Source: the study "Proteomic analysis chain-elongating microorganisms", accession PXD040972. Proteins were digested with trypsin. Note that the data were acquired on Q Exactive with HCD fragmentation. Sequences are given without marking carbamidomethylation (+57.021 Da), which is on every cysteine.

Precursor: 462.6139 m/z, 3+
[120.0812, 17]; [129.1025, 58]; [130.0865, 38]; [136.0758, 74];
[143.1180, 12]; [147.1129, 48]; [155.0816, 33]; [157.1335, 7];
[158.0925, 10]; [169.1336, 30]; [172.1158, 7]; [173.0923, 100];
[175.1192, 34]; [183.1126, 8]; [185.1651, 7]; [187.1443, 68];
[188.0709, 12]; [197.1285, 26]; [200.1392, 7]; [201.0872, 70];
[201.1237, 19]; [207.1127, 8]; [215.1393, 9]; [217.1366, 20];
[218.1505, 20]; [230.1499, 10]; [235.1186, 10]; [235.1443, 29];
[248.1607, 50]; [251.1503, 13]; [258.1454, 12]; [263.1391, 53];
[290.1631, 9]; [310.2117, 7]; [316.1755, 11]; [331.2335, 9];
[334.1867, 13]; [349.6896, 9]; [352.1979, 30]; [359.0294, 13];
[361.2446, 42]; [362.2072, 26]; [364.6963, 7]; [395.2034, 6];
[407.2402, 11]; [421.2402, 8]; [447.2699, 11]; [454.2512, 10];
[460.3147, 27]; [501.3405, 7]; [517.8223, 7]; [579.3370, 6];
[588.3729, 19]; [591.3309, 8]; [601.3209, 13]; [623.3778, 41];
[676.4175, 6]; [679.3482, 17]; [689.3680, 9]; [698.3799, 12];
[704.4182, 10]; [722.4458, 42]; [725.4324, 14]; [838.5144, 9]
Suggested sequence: TLHPVIHSGILAK, probability 0.99
Elemental formula: C64H108N18O16 | Calculated monoisotopic mass: 1384.8191 Da | Precursor error: +0.6 ppm | Intensity explained: 31% | Bond coverage: 9 of 12 | Observed mass: 1384.820 Da
Peaks accounted for:
187.1443: a2
129.1025: y1-H2O
147.1129: y1
130.0865: y1-NH3
352.1979: b3
197.1285: b2-H2O
218.1505: y2
588.3729: y6
201.1237: y2-NH3
725.4324: y7
334.1867: b3-H2O
258.1454: SGI internal
447.2699: LHPV internal
215.1393: b2
331.2335: y3
838.5144: y8
501.3405: y5
200.1392: y2-H2O
517.8223: y10++
310.2117: PVI internal
395.2034: IHSG internal